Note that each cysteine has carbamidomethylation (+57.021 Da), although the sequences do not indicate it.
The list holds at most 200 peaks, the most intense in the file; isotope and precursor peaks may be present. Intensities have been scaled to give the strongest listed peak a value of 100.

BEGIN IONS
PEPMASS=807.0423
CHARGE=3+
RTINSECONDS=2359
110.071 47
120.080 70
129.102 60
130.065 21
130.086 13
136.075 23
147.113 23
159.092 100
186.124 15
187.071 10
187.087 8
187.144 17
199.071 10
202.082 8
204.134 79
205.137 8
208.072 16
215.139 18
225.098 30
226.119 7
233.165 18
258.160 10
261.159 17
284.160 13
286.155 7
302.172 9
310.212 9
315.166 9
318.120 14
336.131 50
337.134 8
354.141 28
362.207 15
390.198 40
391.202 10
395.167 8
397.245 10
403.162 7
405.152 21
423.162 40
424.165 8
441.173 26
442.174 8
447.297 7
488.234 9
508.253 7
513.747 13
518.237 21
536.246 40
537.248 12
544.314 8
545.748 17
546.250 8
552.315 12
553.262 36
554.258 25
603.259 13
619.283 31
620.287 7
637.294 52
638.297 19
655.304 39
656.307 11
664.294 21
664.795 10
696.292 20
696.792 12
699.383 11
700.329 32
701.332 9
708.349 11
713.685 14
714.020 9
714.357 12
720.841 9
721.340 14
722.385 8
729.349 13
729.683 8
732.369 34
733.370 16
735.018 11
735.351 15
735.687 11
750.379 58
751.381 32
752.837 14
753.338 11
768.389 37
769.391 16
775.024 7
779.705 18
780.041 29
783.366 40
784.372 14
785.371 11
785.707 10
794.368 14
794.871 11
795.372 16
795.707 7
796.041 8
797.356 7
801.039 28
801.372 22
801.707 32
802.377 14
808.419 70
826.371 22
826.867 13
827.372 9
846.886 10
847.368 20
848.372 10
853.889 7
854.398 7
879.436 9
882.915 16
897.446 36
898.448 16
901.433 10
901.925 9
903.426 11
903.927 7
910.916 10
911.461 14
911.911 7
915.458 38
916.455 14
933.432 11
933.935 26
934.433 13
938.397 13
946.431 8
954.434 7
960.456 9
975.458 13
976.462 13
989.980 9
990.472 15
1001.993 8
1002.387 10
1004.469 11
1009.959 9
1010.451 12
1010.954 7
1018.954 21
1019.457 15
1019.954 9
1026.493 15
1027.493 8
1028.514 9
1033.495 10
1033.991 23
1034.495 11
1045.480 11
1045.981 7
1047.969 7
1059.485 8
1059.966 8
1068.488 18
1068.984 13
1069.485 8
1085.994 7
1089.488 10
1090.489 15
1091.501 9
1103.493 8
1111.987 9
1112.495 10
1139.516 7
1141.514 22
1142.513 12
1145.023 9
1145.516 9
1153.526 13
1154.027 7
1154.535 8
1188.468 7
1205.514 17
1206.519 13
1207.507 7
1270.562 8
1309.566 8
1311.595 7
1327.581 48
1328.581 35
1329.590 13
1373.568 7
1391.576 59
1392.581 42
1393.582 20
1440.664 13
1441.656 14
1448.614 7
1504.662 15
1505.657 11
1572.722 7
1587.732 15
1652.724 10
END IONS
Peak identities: y1 (147.113) | y2 (204.134) | y4 (390.198) | y5 (553.262) | y6 (700.329) | y7 (847.368) | y8 (975.458) | y8(2+) (488.234) | y9 (1090.489) | y9(2+) (545.748) | y10 (1205.514) | y10(2+) (603.259) | y12 (1391.576) | y12(2+) (696.292) | y13 (1504.662) | y13(2+) (752.837) | y14(2+) (826.371) | y15(2+) (882.915) | y16(2+) (933.432) | y17(2+) (989.980) | y18(2+) (1033.495) | y19(3+) (735.018) | b3 (354.141) | b4 (441.173) | b5 (554.258) | b6 (655.304) | b7 (768.389) | b8 (915.458) | b16(2+) (933.935) | y1-H2O (129.102) | y1-NH3 (130.086) | y2-H2O (186.124) | y3-H2O (315.166) | y7-CH4SO (783.366) | y8-CH4SO (911.461) | y9-CH4SO (1026.493) | y9-CH4SO(2+) (513.747) | y10-CH4SO (1141.514) | y11-CH4SO (1270.562) | y12-CH4SO (1327.581) | y12-H2O (1373.568) | y12-CH4SO(2+) (664.294) | y13-CH4SO (1440.664) | y14-CH4SO (1587.732) | y14-CH4SO(2+) (794.368) | y16-CH4SO(2+) (901.433) | b2-H2O (199.071) | b3-H2O (336.131) | b4-H2O (423.162) | b5-H2O (536.246) | b6-H2O (637.294) | b7-H2O (750.379) | b8-H2O (897.446) | prec-CH4SO(3+) (785.707) | prec-H2O(3+) (801.039) | internal GE (187.071) | internal IT-CO (187.144) | internal IT (215.139) | internal SH (225.098) | internal IF-CO (233.165) | internal IF (261.159) | internal SIT-H2O (284.160) | internal SIT (302.172) | internal TIF (362.207) | immonium H (110.071) | immonium F (120.080) | immonium Y (136.075) | y2+i (205.137) | b3-H2O+i (337.134) | y4+i (391.202) | b4-H2O+i (424.165) | b4+i (442.174) | b5-H2O+i (537.248) | y9(2+)+i (546.250) | b6-H2O+i (638.297) | b6+i (656.307) | y12-CH4SO(2+)+i (664.795) | y12(2+)+i (696.792) | y6+i (701.332) | y19(3+)+i (735.351) | y19(3+)+2i (735.687) | b7-H2O+i (751.381) | y13(2+)+i (753.338) | b7+i (769.391) | y7-CH4SO+i (784.372) | y7-CH4SO+2i (785.371) | y14-CH4SO(2+)+i (794.871) | y14-CH4SO(2+)+2i (795.372) | prec-H2O(3+)+i (801.372) | prec-H2O(3+)+2i (801.707) | y14(2+)+i (826.867) | y14(2+)+2i (827.372) | y7+i (848.372) | b8-H2O+i (898.448) | b8+i (916.455) | b16(2+)+i (934.433) | y8+i (976.462) | y9-CH4SO+i (1027.493) | y18(2+)+i (1033.991) | y18(2+)+2i (1034.495) | y9+i (1091.501) | y10-CH4SO+i (1142.513) | y10+i (1206.519) | y12-CH4SO+i (1328.581) | y12-CH4SO+2i (1329.590) | y12+i (1392.581) | y12+2i (1393.582) | y13-CH4SO+i (1441.656) | y13+i (1505.657)
Candidates:
- ESHSITIFIGEDDKM[Oxidation]FYGEGK, 0.99
Molecular formula: C107H159N25O37S | Intensity explained: 67% | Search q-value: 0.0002 | Residues whose order the peaks leave open: E1-S2, G10-E11, G18-E19

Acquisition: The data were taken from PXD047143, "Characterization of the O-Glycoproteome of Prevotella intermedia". Organism of origin: Prevotella intermedia ATCC 25611 = DSM 20706. Conditions of this sample: strain: ATCC 25611. Cleaved with trypsin. Source instrument: Orbitrap Fusion Lumos.